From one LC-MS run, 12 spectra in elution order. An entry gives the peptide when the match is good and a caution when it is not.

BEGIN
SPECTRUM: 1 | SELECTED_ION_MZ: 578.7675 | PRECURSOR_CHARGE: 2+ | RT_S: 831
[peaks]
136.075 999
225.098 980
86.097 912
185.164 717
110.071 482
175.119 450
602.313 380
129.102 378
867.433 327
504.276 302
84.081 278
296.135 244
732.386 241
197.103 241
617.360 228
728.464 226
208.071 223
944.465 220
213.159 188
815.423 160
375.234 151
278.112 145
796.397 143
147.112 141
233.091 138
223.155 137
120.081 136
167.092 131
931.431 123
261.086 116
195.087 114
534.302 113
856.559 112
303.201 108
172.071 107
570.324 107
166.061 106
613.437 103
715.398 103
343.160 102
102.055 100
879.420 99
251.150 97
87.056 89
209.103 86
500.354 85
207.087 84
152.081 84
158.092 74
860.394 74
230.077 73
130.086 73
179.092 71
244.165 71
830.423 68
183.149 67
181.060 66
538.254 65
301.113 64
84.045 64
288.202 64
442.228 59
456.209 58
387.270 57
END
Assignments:
y1	175.119
y6	860.394
y7	931.431
b2	225.098
b3	296.135
y1-17	158.092
y4-64	534.302
y6-64	796.397
y7-64	867.433
b2-18	207.087
a2	197.103
immonium L/I	86.097
immonium H	110.071
immonium F	120.081
immonium Y	136.075
Peptide candidates:
  SHAFDLM[Oxidation]YR picked at isotope +1 (confidence 0.30)

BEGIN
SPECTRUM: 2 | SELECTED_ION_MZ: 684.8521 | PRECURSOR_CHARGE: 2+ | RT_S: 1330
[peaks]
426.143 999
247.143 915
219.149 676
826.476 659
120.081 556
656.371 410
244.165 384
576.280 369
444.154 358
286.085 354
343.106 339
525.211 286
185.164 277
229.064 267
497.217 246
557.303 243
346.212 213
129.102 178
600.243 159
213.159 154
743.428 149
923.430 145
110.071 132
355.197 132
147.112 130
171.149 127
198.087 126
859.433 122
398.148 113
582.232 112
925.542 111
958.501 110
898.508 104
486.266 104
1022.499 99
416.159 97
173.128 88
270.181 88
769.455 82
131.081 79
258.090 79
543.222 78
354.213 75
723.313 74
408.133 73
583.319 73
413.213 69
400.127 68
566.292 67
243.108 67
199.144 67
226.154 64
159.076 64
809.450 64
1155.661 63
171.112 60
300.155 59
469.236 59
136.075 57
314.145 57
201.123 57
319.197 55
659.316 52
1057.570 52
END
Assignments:
y1	147.112
y2	244.165
y4	486.266
y5	557.303
y6	656.371
y7	769.455
y8	826.476
y9	925.542
b2	229.064
b3	286.085
b4	343.106
b5	444.154
b6	543.222
b7	600.243
y1-18	129.102
y2-18	226.154
y3-18	354.213
y3-17	355.197
y4-17	469.236
y8-17	809.450
b5-18	426.143
b6-18	525.211
b7-18	582.232
a3	258.090
a5	416.159
int. GT-28	131.081
int. GT	159.076
int. GI	171.112
int. TV-28	173.128
int. IV-28	185.164
int. TV	201.123
int. IV	213.159
int. NQ	243.108
int. VGI	270.181
int. ANQ	314.145
int. VANQ	413.213
Peptide candidates:
  MN[Ammonia-loss]GGTVGIVANQPK (confidence 0.70)

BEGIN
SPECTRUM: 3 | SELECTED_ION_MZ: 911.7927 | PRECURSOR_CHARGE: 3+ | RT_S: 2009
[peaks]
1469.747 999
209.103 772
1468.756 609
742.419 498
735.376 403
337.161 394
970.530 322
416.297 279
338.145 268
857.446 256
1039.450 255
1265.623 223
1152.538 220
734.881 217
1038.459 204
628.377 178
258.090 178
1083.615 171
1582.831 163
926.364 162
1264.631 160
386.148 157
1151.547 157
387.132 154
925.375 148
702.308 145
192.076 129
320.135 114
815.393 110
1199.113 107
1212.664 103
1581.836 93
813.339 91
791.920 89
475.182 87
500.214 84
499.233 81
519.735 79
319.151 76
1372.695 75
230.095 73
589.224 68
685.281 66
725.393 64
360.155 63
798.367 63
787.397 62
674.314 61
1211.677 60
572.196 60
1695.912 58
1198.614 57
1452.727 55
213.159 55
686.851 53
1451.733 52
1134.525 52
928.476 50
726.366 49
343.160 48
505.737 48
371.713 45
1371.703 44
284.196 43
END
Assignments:
y3	416.297
y5	628.377
y6	742.419
y6^2	371.713
y7	857.446
y8	970.530
y9	1083.615
y10	1212.664
y11	1372.695
y11^2	686.851
y12	1469.747
y12^2	735.376
y13	1582.831
y13^2	791.920
y14	1695.912
y20^2	1199.113
b2	209.103
b3	337.161
b8	925.375
b9	1038.459
b9^2	519.735
b10	1151.547
b11	1264.631
y6-17	725.393
y12-18	1451.733
y12-17	1452.727
y12-18^2	726.366
b3-18	319.151
b3-17	320.135
b10-17	1134.525
int. PC[Carbamidomethyl]-28	230.095
int. PC[Carbamidomethyl]	258.090
int. DNL	343.160
int. PFD	360.155
int. PC[Carbamidomethyl]Q[Deamidated]	387.132
int. PFDD	475.182
int. LPC[Carbamidomethyl]Q[Deamidated]	500.214
int. PFDDN	589.224
int. PFDDNL	702.308
Peptide candidates:
  AHQPFDDNLLLPC[Carbamidomethyl]Q[Deamidated]IIDNPDKLR (confidence 0.95)
Protein match: Fe-S oxidoreductase (COPRO5265_1239, B5Y9U8) | Protein's organism: Coprothermobacter proteolyticus

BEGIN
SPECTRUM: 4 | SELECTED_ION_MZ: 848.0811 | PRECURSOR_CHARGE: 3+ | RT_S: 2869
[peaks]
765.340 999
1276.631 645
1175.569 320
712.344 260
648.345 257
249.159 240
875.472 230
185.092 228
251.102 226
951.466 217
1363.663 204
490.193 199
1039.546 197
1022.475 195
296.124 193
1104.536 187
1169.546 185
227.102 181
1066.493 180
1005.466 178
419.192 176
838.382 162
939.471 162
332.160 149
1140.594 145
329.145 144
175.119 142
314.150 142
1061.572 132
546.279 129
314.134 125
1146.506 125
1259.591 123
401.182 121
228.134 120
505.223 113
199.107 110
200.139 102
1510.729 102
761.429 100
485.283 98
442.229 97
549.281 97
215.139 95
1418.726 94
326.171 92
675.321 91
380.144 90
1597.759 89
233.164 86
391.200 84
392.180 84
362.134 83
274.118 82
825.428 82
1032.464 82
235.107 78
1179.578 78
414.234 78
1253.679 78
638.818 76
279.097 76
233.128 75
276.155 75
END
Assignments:
y2	276.155
y4	505.223
y6	765.340
y9	1022.475
y10	1169.546
b10	1032.464
b11	1146.506
b12	1259.591
int. PYND	490.193
Peptide candidates:
  MSEGITGENLNILFGSIPYNDEK picked at isotope +1 (confidence 0.90)
Protein match: M18 family aminopeptidase (Cthe_0726, A3DDD2) | Protein's organism: Acetivibrio thermocellus

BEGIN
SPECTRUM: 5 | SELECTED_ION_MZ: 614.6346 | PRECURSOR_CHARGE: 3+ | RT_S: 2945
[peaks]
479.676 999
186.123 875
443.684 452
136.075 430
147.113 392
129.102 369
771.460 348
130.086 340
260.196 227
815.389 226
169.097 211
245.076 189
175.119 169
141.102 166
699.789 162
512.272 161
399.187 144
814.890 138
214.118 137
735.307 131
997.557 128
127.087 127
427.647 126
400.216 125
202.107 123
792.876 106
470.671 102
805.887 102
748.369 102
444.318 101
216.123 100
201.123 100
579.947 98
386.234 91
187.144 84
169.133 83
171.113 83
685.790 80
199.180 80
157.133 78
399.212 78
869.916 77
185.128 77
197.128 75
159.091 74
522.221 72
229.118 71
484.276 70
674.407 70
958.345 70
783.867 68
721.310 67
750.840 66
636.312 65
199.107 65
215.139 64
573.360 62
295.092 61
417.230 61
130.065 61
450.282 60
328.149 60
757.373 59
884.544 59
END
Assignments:
y1	147.113
y2	260.196
y3^2	187.144
y4	444.318
y5	573.360
y6	674.407
y7	771.460
y7^2	386.234
y8	884.544
y11^2	636.312
y13^2	757.373
y14^2	814.890
b2	214.118
b8	958.345
y1-18	129.102
y1-17	130.086
y13-18^2	748.369
y14-18^2	805.887
a2	186.123
int. PTE	328.149
int. PTEA	399.187
int. PTEAL	512.272
y14^2+i	815.389
Peptide candidates:
  NVDELFSDIPTEALLK with a calcium ion in place of two protons (+37.947 Da); the site is not settled (confidence 0.90)
Protein match: Probable glycine dehydrogenase (decarboxylating) subunit 1 (gcvPA, B5Y9D4) | Protein's organism: Coprothermobacter proteolyticus

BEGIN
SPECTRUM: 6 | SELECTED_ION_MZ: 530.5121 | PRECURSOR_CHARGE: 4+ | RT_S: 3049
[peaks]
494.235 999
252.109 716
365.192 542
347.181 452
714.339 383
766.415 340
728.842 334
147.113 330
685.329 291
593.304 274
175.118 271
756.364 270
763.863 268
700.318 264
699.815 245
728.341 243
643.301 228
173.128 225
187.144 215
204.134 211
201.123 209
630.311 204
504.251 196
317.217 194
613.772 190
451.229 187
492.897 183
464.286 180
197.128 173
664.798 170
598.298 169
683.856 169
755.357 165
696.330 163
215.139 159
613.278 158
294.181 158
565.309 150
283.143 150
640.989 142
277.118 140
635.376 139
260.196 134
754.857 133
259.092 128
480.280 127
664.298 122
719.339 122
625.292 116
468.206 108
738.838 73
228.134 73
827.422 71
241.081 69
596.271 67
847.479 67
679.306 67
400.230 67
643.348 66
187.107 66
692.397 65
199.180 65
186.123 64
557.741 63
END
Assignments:
y1	147.113
y2	204.134
y3	317.217
y4	480.280
y5	643.348
y12^2	728.341
y13^2	763.863
b2	252.109
b3	365.192
b4	494.235
b5	593.304
y2-18	186.123
y2-17	187.107
y12-18^2	719.339
y13-18^2	754.857
y13-17^2	755.357
b3-18	347.181
a5	565.309
y12^2+i	728.842
Peptide candidates:
  HNLEVATLQGFLDYYLGK and a potassium ion in place of a proton (+37.956 Da), position not fixed by the fragments (confidence 0.90)
Protein match: Uncharacterized conserved protein UCP033563 (Cthe_3196, A3DKB2) | Protein's organism: Acetivibrio thermocellus

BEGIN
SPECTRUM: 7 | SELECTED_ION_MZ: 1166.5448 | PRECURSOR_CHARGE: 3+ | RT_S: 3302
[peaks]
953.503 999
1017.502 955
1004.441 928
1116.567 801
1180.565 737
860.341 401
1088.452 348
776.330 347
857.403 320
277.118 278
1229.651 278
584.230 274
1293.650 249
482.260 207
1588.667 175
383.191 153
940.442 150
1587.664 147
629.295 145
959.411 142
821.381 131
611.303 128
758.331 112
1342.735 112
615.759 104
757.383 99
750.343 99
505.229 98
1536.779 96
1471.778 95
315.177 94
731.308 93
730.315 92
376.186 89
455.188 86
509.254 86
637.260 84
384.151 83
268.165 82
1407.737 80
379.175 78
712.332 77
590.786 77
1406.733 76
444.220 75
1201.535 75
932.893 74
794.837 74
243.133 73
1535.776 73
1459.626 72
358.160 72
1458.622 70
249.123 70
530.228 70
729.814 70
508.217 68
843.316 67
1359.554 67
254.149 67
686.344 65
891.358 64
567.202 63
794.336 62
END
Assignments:
y3	379.175
y4	508.217
y5	637.260
y6	750.343
y7	821.381
y9	1017.502
y9^2	509.254
y10	1180.565
y10^2	590.786
y11	1293.650
y12	1406.733
y13	1535.776
b4	383.191
b5	482.260
b6	611.303
b9	1004.441
b14	1458.622
b15	1587.664
y3-64	315.177
y4-64	444.220
y6-64	686.344
y7-64	757.383
y9-64	953.503
y10-64	1116.567
y11-64	1229.651
y12-64	1342.735
y13-64	1471.778
int. PGV	254.149
int. PVA	268.165
int. EVE	358.160
int. FEV	376.186
int. PGDN	384.151
int. PGDNA	455.188
int. EFEV	505.229
int. PGDNAE	584.230
y12+i	1407.737
b14+i	1459.626
y13+i	1536.779
b15+i	1588.667
Peptide candidates:
  LDPGVEMVM[Dioxidation]PGDNAEFEVELIYPVALEEGM[Oxidation]R (confidence 0.60)
  LDPGVEM[Dioxidation]VMPGDNAEFEVELIYPVALEEGM[Oxidation]R (confidence 0.25)
These differ only in where the modification sits.
Protein match: Elongation factor Tu (tuf, B5Y989) | Protein's organism: Coprothermobacter proteolyticus

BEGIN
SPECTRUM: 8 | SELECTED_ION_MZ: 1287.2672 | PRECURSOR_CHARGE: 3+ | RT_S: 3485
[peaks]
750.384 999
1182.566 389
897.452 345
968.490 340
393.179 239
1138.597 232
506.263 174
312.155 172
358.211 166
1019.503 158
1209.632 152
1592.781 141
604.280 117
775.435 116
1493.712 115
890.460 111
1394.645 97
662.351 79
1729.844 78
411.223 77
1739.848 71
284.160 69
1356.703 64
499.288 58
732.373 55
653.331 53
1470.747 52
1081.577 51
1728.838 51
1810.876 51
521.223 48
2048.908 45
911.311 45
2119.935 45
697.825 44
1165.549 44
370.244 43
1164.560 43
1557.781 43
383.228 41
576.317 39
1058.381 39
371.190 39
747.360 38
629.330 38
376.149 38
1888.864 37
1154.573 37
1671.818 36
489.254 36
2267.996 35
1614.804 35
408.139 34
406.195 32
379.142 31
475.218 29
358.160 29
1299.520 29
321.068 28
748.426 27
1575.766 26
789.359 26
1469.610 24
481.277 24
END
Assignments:
y3	393.179
y4	506.263
y5	653.331
y6	750.384
y7	897.452
y8	968.490
y9	1081.577
y10	1138.597
y11	1209.632
y12	1356.703
y13	1470.747
y14	1557.781
y15	1614.804
y16	1671.818
y17	1728.838
y18	1888.864
y19	2048.908
y20	2119.935
b3	370.244
b4	499.288
b5	662.351
b6	775.435
b7	890.460
b8	1019.503
b9	1182.566
b11	1394.645
b11^2	697.825
b12	1493.712
b12^2	747.360
b13	1592.781
b14	1739.848
b15	1810.876
y3-17	376.149
y6-18	732.373
b4-18	481.277
b9-18	1164.560
b9-17	1165.549
b13-17	1575.766
a9	1154.573
int. PDV	312.155
int. C[Carbamidomethyl]C[Carbamidomethyl]	321.068
int. LDE	358.160
int. PFL	358.211
int. QLE	371.190
int. FAC[Carbamidomethyl]	379.142
int. LEY	406.195
int. DEY	408.139
int. PDVV	411.223
int. YPDV	475.218
int. PFLM	489.254
int. EYLD	521.223
int. PFLMD	604.280
int. PDVVFA	629.330
y17+i	1729.844
Peptide candidates:
  KQLEYLDEYPDVVFAC[Carbamidomethyl]C[Carbamidomethyl]GGGSNFAGIAFPFLMDK picked at isotope +1 (confidence 0.99)
Protein match: Tryptophan synthase beta chain (trpB, A3DER4) | Protein's organism: Acetivibrio thermocellus

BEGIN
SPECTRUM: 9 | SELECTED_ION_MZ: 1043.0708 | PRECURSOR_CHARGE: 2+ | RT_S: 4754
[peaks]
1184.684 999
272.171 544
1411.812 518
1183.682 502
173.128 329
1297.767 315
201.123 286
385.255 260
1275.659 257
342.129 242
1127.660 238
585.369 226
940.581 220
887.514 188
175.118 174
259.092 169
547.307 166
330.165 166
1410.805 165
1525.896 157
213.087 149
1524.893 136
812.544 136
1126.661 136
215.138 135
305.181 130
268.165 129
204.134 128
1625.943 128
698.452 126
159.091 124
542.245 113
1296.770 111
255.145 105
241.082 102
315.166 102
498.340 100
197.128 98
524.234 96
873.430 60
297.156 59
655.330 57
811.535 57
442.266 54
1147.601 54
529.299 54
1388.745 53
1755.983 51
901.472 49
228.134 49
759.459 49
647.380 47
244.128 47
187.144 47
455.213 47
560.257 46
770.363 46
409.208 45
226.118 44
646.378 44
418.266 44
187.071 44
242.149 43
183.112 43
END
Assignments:
y1	175.118
y2	272.171
y3	385.255
y4	498.340
y5	585.369
y6	698.452
y7	811.535
y8	940.581
y9	1126.661
y10	1183.682
y11	1296.770
b2	201.123
b3	330.165
b5	560.257
y2-17	255.145
b2-18	183.112
b5-18	542.245
b6-18	655.330
b7-18	770.363
a2	173.128
int. TL-28	187.144
int. TL-18	197.128
int. TL	215.138
int. EE-18	241.082
int. EE	259.092
immonium W	159.091
y7+i	812.544
y9+i	1127.660
y10+i	1184.684
y11+i	1297.767
Peptide candidates:
  SIEETLN[Deamidated]LGWELLSLLPR picked at isotope +1 (confidence 0.90)
Protein match: A-type ATP synthase subunit B (atpB, O27035) | Protein's organism: Methanothermobacter thermautotrophicus

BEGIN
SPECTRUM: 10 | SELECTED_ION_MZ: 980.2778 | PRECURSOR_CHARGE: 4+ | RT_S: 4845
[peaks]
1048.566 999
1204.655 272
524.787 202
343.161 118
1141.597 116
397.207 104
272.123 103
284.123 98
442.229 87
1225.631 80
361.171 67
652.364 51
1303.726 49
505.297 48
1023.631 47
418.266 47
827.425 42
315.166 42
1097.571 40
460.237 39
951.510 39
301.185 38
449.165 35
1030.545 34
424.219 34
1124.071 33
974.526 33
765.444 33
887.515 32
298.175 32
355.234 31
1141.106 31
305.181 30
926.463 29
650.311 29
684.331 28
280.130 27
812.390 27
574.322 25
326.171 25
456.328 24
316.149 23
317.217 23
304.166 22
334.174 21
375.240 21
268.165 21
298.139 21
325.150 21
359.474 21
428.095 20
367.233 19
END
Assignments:
y3	317.217
y4	418.266
y5	505.297
y6	652.364
y7	765.444
y9	951.510
y10	1048.566
y10^2	524.787
y11^2	574.322
y12	1204.655
y13	1303.726
b4	361.171
b5	460.237
b19^2	974.526
b22^2	1141.106
y10-18	1030.545
b3-18	272.123
b4-18	343.161
b5-18	442.229
b8-18	684.331
b9-18	812.390
b10-17	926.463
b24-17^2	1225.631
int. PGE	284.123
int. EVS-18	298.139
int. FVG	304.166
int. EVS	316.149
int. VSF	334.174
int. QLI	355.234
int. PGEL	397.207
int. DFGE	449.165
Peptide candidates:
  TSTAVNGAQLIQTALHILDFGEVSFVGVPGELFSTLGK picked at isotope +1 (confidence 0.90)
Protein match: Neutral ceramidase (COPRO5265_1503, B5Y681) | Protein's organism: Coprothermobacter proteolyticus

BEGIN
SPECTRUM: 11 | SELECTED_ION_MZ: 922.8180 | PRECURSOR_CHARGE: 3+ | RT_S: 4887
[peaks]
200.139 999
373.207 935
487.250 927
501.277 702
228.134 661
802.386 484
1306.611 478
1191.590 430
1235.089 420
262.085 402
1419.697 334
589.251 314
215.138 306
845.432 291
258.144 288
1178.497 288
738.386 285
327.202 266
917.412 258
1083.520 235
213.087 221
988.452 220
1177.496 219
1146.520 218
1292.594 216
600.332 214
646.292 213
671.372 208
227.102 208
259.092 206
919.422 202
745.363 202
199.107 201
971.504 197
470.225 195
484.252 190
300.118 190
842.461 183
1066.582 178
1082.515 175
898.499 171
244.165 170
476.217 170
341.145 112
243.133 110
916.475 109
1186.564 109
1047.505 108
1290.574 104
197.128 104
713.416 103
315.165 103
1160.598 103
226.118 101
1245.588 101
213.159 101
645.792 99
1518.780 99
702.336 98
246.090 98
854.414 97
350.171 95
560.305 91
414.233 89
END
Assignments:
y3	373.207
y4	487.250
y5	600.332
y6	713.416
y7	842.461
y8	971.504
y10	1191.590
y11	1306.611
y12	1419.697
b2	228.134
b3	327.202
b4	414.233
b9	898.499
y2-18	258.144
y4-17	470.225
b11-18	1066.582
a2	200.139
p-18^3	916.475
int. PE-28	199.107
int. IV	213.159
int. EI-28	215.138
int. PE	227.102
int. EI	243.133
int. EE	259.092
int. SNL	315.165
int. NPE	341.145
int. VSY	350.171
Peptide candidates:
  NIVSNLSGIVSYVIDGYEEILNPEK picked at isotope +1 (confidence 0.99)
Protein match: Uncharacterized protein (Cthe_0793, A3DDJ9) | Protein's organism: Acetivibrio thermocellus

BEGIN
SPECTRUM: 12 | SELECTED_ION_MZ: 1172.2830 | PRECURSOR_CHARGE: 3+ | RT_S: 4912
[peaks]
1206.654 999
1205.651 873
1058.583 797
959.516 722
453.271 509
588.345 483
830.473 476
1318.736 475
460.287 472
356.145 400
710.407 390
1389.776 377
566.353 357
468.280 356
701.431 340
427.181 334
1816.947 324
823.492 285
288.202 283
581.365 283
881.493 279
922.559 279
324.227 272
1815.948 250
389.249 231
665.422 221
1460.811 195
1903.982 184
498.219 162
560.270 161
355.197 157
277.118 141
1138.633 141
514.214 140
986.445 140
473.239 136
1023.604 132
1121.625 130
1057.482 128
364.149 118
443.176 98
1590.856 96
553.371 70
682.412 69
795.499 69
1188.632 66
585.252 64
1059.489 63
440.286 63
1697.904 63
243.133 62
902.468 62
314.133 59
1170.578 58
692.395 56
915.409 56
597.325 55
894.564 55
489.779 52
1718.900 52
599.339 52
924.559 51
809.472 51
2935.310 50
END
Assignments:
y2	288.202
y3	389.249
y4	460.287
y5	588.345
y6	701.431
y7	830.473
y8	959.516
y9	1058.583
y10	1205.651
y11	1318.736
y12	1389.776
y13	1460.811
y15	1718.900
y16	1815.948
b4	355.197
b5	468.280
b6	581.365
b7	710.407
b8	823.492
b9	922.559
b10	1023.604
b11	1138.633
b16	1697.904
y10-17	1188.632
b7-18	692.395
a5	440.286
a6	553.371
a7	682.412
a8	795.499
a9	894.564
int. IE	243.133
int. FE	277.118
int. TDP	314.133
int. IPL	324.227
int. PEE	356.145
int. FES	364.149
int. PEEA	427.181
int. ESPE	443.176
int. PLIE	453.271
int. PVFE	473.239
int. PEEAA	498.219
int. PVFES	560.270
int. PLIEI	566.353
int. PLIEIV	665.422
y10+i	1206.654
y16+i	1816.947
Peptide candidates:
  SGIPLIEIVTDPVFESPEEAALFVEELQATLR picked at isotope +2 (confidence 0.99)
Protein match: Aspartyl/glutamyl-tRNA(Asn/Gln) amidotransferase subunit B (gatB, B5Y6U9) | Protein's organism: Coprothermobacter proteolyticus

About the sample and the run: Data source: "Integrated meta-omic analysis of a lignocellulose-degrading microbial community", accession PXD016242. The proteins underwent trypsin digestion. The spectra come from Q Exactive, and fragmentation was by HCD.